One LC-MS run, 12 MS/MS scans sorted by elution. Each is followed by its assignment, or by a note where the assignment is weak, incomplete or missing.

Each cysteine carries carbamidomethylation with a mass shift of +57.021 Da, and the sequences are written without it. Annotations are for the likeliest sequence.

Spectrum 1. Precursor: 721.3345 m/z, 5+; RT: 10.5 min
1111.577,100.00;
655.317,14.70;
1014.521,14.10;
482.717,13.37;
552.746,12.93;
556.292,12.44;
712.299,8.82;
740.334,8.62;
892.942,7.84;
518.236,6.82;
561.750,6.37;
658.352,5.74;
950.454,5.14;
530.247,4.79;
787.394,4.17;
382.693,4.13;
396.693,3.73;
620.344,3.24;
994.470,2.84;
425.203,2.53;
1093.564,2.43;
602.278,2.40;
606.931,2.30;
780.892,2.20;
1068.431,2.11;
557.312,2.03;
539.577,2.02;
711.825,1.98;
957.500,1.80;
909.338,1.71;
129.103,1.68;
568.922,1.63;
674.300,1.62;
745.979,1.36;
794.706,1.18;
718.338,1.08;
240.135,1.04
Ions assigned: {"y5+": 557.31, "y6+": 658.35, "y7+": 787.39, "y9+": 957.50, "y10+": 1014.52, "y11+": 1111.58, "y11++": 556.29, "y12++": 620.34, "y18++": 892.94, "y19++": 950.45, "y25+++": 794.71, "b7+": 655.32, "b8++": 396.69, "b9++": 425.20, "b10++": 482.72, "b11++": 518.24, "b12++": 561.75, "b16++": 711.83, "b17++": 740.33, "b18+++": 539.58, "b20+++": 606.93, "b24+++": 712.30, "b25+++": 745.98, "y11-H2O+": 1093.56, "b12-H2O++": 552.75, "b13-H2O++": 602.28, "b15-H2O++": 674.30}
Possible identities:
#1 AGRPSADHGDASVSGGGHSN[Deamidated]GSGDTQKPGGLETSPTPR	fairly confident

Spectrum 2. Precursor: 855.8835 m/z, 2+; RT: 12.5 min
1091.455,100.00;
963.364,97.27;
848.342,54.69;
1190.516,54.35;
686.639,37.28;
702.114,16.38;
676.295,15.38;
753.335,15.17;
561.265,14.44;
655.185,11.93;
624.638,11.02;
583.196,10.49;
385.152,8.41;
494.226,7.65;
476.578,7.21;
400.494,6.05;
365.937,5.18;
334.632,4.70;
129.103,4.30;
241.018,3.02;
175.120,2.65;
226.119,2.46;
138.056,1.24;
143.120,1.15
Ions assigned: {"y1+": 175.12, "y4+": 561.27, "y5+": 676.30, "y7+": 848.34, "y8+": 963.36, "y9+": 1091.46, "y10+": 1190.52}
Possible identities:
#1 EFSGVVKDGDDEQER selected as M+1	confident

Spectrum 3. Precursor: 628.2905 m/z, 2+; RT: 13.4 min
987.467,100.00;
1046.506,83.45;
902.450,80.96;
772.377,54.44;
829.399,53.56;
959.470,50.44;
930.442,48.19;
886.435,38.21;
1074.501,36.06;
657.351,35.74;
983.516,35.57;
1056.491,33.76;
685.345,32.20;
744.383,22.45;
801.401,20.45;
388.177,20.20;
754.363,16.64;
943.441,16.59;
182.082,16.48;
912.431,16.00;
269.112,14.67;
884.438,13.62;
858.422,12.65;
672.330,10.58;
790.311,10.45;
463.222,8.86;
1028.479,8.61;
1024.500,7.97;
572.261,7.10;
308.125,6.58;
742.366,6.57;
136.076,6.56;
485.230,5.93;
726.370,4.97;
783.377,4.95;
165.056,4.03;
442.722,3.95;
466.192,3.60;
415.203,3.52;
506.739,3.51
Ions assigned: {"y1+": 182.08, "y2+": 269.11, "y10+": 1024.50, "b3+": 388.18, "b4+": 485.23, "b5+": 572.26, "b6+": 685.35, "b7+": 772.38, "b8+": 829.40, "b8++": 415.20, "b9+": 930.44, "b10+": 987.47, "b11+": 1074.50, "y3-H2O+": 308.13, "y5-H2O+": 466.19, "b7-H2O+": 754.36, "b9-H2O+": 912.43, "b11-H2O+": 1056.49, "a6+": 657.35, "a7+": 744.38, "a8+": 801.40, "a9+": 902.45, "a10+": 959.47, "a11+": 1046.51, "imm(Y)": 136.08}
Possible identities:
#1 ACRPSLSGTGSY	confident

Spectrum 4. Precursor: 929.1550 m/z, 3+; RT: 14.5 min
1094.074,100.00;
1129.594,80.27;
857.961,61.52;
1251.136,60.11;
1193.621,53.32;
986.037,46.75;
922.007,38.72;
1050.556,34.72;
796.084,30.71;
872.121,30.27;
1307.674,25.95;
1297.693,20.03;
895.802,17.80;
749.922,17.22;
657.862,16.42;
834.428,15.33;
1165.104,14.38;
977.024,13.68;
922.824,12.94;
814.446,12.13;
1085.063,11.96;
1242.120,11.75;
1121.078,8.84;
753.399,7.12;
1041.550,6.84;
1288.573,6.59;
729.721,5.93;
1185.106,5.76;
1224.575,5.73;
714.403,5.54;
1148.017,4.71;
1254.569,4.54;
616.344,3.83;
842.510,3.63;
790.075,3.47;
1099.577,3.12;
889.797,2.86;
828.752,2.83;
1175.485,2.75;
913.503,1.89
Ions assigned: {"y6+": 616.34, "y13++": 657.86, "y14++": 714.40, "y15++": 749.92, "y16++": 814.45, "y17++": 857.96, "y18++": 922.01, "y19++": 986.04, "y20++": 1050.56, "y21++": 1094.07, "y22++": 1129.59, "y23++": 1165.10, "y24++": 1193.62, "y25++": 1251.14, "y25+++": 834.43, "y26++": 1307.67, "y26+++": 872.12, "y27+++": 895.80, "b22++": 1085.06, "y13-NH3+": 1297.69, "y19-H2O++": 977.02, "y20-H2O++": 1041.55, "y22-NH3++": 1121.08, "y24-NH3++": 1185.11, "y25-H2O++": 1242.12, "p-H2O+++": 922.82}
Possible identities:
#1 VALDGAASEQKSEALPTSAVSRPSSAVR selected as M+1	confident

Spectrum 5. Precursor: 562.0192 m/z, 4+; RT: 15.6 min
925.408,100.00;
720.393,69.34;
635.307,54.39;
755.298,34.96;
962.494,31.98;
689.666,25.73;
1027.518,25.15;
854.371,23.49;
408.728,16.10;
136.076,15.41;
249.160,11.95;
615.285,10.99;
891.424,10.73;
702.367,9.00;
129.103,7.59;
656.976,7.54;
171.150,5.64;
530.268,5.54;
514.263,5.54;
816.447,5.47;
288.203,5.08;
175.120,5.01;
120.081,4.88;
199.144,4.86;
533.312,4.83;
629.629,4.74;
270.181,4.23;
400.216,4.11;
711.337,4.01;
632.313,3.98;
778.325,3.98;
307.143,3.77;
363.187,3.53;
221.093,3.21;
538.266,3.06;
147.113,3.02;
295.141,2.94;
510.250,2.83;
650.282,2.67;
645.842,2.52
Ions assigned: {"y1+": 175.12, "y7+": 816.45, "y7++": 408.73, "y9++": 530.27, "b7+": 891.42, "y6-NH3+": 702.37, "y7-NH3++": 400.22, "a2+": 249.16, "imm(F)": 120.08, "imm(Y)": 136.08}
Possible identities:
#1 LYIDRDDFM[Oxidation]ENPPAGYRR selected as M+1	tentative

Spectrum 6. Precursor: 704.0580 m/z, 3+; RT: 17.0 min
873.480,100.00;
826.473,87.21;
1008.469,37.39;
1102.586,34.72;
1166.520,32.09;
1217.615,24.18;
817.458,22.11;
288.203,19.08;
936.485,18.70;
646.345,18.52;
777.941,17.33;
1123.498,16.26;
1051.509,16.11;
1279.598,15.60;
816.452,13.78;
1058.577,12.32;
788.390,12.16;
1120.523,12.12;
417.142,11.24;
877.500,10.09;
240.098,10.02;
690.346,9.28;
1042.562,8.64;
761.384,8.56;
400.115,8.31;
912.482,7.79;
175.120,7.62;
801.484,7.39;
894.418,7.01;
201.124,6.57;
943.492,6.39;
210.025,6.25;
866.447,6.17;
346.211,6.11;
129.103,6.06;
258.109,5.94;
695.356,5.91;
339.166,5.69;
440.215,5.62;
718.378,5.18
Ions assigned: {"y3+": 346.21, "y8+": 801.48, "y10+": 1058.58, "y15++": 777.94, "y16++": 826.47, "b2+": 258.11, "y1-H2O+": 129.10, "y16-H2O++": 817.46, "b2-H2O+": 240.10, "b3-H2O+": 339.17, "b4-H2O+": 440.22, "b17-H2O++": 873.48, "int. VT": 201.12}
Possible identities:
#1 EQVTPPTAVKQESLAALAQK selected as M+1	fairly confident

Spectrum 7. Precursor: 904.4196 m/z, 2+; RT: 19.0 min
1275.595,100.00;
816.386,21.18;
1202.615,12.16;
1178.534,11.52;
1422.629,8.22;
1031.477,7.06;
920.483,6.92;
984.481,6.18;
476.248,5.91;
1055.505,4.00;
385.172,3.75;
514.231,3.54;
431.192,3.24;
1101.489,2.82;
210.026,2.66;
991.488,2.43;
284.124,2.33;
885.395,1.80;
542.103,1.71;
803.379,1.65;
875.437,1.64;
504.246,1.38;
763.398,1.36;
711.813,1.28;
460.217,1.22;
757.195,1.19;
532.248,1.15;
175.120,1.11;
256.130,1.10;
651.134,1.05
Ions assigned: {"y1+": 175.12, "y4+": 476.25, "y7+": 816.39, "y9+": 1031.48, "y10+": 1178.53, "y11+": 1275.60, "b3+": 256.13, "b4+": 385.17, "b5+": 532.25, "b5-H2O+": 514.23, "a5+": 504.25, "int. PGE": 284.12, "int. PGEF": 431.19, "int. PFQS": 460.22}
Possible identities:
#1 TPGEFPFQSPQDVSDR selected as M+1	confident

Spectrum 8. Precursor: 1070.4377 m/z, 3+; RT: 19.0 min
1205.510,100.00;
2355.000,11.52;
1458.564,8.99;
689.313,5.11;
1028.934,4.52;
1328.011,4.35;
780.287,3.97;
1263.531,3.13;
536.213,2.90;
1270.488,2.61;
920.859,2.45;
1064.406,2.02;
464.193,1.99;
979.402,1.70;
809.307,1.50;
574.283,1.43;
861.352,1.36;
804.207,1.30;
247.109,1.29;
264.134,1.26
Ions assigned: {"y3+": 464.19, "y6+": 809.31, "y8+": 979.40, "y10+": 1270.49, "y20++": 1205.51, "y24++": 1458.56, "b4-H2O+": 536.21, "b6-H2O+": 780.29, "a2+": 264.13}
Possible identities:
#1 QYFDEDPQETNVARDEMCGLTEDECR selected as M+2	tentative

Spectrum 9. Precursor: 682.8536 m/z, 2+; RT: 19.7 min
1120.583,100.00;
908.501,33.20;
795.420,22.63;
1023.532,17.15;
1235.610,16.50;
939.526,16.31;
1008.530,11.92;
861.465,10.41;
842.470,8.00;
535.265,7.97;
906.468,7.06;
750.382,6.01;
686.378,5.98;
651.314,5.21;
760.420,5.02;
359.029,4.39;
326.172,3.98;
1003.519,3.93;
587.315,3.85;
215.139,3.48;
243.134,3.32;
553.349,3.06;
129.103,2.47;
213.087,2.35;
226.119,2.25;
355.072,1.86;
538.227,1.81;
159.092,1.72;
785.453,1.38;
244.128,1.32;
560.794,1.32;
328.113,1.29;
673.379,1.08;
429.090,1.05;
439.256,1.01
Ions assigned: {"y4+": 535.27, "y6+": 795.42, "y7+": 908.50, "y8+": 1023.53, "y9+": 1120.58, "y9++": 560.79, "y10+": 1235.61, "b2+": 244.13, "b2-H2O+": 226.12, "int. DP": 213.09, "int. PDL": 326.17, "int. DPD": 328.11, "int. PDLL": 439.26}
Possible identities:
#1 KDPDLLFSLCR selected as M+1	confident

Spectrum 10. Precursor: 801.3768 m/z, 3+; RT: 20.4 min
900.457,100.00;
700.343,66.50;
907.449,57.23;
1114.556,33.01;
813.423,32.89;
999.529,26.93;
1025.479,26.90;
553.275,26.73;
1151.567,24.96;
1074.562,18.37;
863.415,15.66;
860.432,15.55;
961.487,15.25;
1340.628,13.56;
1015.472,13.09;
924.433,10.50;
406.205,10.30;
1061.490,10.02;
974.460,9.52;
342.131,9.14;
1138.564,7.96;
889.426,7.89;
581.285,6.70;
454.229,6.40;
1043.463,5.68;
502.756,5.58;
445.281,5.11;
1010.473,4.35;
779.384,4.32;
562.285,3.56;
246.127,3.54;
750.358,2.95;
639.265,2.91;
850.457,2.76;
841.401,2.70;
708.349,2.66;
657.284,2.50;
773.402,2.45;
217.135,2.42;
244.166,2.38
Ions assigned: {"y4+": 406.21, "y5+": 553.28, "y6+": 700.34, "y7+": 813.42, "y8+": 900.46, "y9+": 999.53, "y10+": 1114.56, "b11+": 974.46, "b12+": 1061.49, "b8-H2O+": 657.28, "int. PED": 342.13}
Possible identities:
#1 DGSGASSLKGNSPEDVSIFFGSSR selected as M+1	fairly confident

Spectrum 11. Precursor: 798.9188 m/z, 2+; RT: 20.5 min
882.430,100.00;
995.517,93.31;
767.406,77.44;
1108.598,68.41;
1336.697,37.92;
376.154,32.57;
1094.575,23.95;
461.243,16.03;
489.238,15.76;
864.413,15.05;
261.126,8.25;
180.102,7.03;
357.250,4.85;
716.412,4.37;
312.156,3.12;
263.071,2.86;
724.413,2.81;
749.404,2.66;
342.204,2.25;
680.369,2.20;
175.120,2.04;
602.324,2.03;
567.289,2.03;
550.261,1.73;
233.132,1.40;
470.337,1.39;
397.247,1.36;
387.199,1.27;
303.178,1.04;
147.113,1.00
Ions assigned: {"y1+": 175.12, "y2+": 303.18, "y4+": 567.29, "y5+": 680.37, "y6+": 767.41, "y7+": 882.43, "y8+": 995.52, "y9+": 1108.60, "y11+": 1336.70, "b2+": 261.13, "b3+": 376.15, "b4+": 489.24, "b5+": 602.32, "y3-NH3+": 387.20, "y4-NH3+": 550.26, "y6-H2O+": 749.40, "y7-H2O+": 864.41, "b3-CH4SO+": 312.16, "a2+": 233.13, "a4+": 461.24, "int. M[Oxidation]D": 263.07, "int. DII": 342.20}
Possible identities:
#1 LM[Oxidation]DIIIN[Deamidated]SLYTQR	confident

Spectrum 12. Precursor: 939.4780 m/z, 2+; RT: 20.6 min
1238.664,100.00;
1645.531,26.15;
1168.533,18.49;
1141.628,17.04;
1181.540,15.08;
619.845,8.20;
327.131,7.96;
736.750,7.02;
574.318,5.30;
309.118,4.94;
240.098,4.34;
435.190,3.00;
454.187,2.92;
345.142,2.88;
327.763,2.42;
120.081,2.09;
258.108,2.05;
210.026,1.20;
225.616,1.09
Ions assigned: {"y5+": 574.32, "y11+": 1141.63, "y12+": 1238.66, "y12++": 619.85, "b2+": 258.11, "b3+": 345.14, "b2-H2O+": 240.10, "b3-H2O+": 327.13, "imm(F)": 120.08}
Possible identities:
#1 EQSFFPPSVANVAVQEK selected as M+1	fairly confident

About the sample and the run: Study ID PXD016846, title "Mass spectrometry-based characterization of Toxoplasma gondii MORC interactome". Species in the dataset: Toxoplasma gondii RH and Toxoplasma gondii PRU. The study asks which proteins bind the Toxoplasma gondii MORC protein, a transcriptional repressor of sexual commitment. HA-Flag-tagged MORC was affinity purified from tachyzoites of two strains (RH and Pru, both lacking ku80), and the co-purified proteins were separated by gel and identified by tandem mass spectrometry. Anti-FLAG M2 affinity purification of HA-Flag-MORC from parasite extracts, FLAG peptide elution, optional Superose 6 size exclusion, gel bands excised, in-gel trypsin digestion, nanoLC C18 25-min gradient, Orbitrap Velos Pro (RH) or Q Exactive Plus (Pru) MS/MS. Sample conditions: genotype: HA-Flag-tagged MORC, ku80 knockout; material: parasite cell extract, affinity purified eluate gel band; treatment: anti-FLAG pull-down of MORC. The peptides come from proteins digested with trypsin.